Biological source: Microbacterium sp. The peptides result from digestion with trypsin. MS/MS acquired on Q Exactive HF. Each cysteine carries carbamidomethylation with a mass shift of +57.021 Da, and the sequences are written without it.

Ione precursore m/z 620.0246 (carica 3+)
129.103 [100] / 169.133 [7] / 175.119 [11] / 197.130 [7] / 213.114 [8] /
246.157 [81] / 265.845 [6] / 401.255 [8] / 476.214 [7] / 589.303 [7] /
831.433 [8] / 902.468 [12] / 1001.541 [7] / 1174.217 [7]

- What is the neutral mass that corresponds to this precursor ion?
  1857.052 Da, which is the difference m/z − 1.00728 multiplied by 3.

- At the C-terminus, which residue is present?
  The residue is arginine (R).

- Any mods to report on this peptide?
  No modification to report.

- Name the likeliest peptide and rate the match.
  KSGKPVFLVANKIDDAR (confidence 98%)

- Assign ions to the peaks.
  246.157 = y2, 902.468 = y8, 175.119 = y1, 831.433 = y7, 401.255 = b4, 1001.541 = y9, 589.303 = y5, 169.133 = PV-CO internal, 476.214 = y4, 197.130 = PV internal

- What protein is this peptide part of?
  GTPase Der (der, A0A4Y4BCM1, Microbacterium maritypicum), residues 171 to 187.

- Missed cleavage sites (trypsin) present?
  n = 2; after K1 and K12.

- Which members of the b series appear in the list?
  b4.

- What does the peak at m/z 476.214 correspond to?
  The peak at m/z 476.214 is assigned to y4, which represents the last 4 residues (DDAR), charge 1+.